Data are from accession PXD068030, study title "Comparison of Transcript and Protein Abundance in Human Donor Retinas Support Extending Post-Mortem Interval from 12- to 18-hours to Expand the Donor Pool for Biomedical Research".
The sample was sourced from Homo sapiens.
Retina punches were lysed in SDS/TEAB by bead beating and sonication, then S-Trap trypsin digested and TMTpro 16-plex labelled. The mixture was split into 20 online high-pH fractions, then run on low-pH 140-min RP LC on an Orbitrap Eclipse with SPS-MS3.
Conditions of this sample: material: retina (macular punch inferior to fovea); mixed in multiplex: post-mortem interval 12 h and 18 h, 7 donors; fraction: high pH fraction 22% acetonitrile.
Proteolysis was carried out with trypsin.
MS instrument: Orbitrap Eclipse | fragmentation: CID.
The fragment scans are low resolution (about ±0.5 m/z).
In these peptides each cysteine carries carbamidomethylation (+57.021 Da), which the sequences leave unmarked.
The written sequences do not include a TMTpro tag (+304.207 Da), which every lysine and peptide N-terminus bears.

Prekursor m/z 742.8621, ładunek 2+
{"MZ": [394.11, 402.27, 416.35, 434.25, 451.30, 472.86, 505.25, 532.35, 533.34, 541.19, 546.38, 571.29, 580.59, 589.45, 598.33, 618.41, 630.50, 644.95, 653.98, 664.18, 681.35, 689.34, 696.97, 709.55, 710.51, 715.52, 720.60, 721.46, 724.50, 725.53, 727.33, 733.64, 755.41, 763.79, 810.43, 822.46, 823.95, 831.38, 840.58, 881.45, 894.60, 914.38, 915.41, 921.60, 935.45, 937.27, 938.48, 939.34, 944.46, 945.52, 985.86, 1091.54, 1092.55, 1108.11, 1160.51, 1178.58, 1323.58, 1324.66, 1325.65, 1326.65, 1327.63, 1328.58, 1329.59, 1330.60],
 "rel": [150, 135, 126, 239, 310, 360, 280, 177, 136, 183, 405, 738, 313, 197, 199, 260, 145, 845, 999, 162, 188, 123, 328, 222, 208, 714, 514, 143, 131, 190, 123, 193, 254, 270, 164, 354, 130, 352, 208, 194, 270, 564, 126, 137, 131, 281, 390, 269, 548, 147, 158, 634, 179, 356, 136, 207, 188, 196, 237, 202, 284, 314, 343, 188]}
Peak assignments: 394.11 = y3 | 416.35 = b4++ | 434.25 = b1 | 472.86 = b5++ | 541.19 = y4 | 546.38 = b6++ | 571.29 = b2 | 653.98 = b8++ | 831.38 = b4 | 914.38 = y7 | 915.41 = y7 iso1 | 944.46 = b5 | 945.52 = b5 iso1 | 1091.54 = b6 | 1092.55 = b6 iso1 | 1160.51 = b7-H2O | 1178.58 = b7
Ranking: {"EHPYLFSQC": 0.98}
Modifications: only the fixed ones; Formula: C61[13C]7H98N14[15N]2O19S; Monoisotopic mass: 1483.7090 Da; Bond coverage: 7 of 8; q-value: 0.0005; Taxon: Homo sapiens; Cleavage: one end was not made by the enzyme; Order not shown by the fragments: P3-Y4